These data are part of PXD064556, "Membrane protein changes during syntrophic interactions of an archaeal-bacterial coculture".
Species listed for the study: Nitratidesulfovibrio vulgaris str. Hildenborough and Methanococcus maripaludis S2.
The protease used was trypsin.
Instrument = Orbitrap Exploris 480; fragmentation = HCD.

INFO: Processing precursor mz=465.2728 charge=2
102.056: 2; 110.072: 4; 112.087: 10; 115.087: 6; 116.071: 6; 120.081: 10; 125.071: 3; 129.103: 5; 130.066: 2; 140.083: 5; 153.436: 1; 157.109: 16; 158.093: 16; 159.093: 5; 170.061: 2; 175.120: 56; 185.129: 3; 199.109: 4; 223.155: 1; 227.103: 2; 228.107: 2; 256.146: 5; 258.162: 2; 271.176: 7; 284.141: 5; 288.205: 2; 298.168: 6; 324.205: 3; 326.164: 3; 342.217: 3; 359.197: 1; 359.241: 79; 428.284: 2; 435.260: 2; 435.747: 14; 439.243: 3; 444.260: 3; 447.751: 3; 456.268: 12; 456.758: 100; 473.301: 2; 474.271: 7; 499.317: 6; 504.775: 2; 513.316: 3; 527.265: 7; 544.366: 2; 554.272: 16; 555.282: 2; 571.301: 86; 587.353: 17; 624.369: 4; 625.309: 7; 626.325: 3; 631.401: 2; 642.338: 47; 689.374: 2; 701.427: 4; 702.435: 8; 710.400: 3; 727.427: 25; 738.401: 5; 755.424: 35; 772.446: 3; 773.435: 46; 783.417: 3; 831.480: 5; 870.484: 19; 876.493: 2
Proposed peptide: RWLDALR - almost certain
Chemical formula: C42H68N14O10
Mass error: +7.3 ppm
Explained intensity: 76%
Backbone bonds with an ion: 6 of 6
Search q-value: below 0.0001
Organism: Nitratidesulfovibrio vulgaris
Residues the ladder does not order: none
Peak identities: 175.12 (y1), 288.21 (y2), 359.24 (y3), 474.27 (y4), 587.35 (y5), 773.44 (y6), 571.30 (b4), 642.34 (b5), 755.42 (b6), 157.11 (y1-H2O), 158.09 (y1-NH3), 271.18 (y2-NH3), 342.22 (y3-NH3), 326.16 (b2-NH3), 439.24 (b3-NH3), 554.27 (b4-NH3), 625.31 (b5-NH3), 738.40 (b6-NH3), 727.43 (a6), 456.76 (p-NH3 2+), 185.13 (int(AL)), 112.09 (imm. R-NH3), 159.09 (imm. W)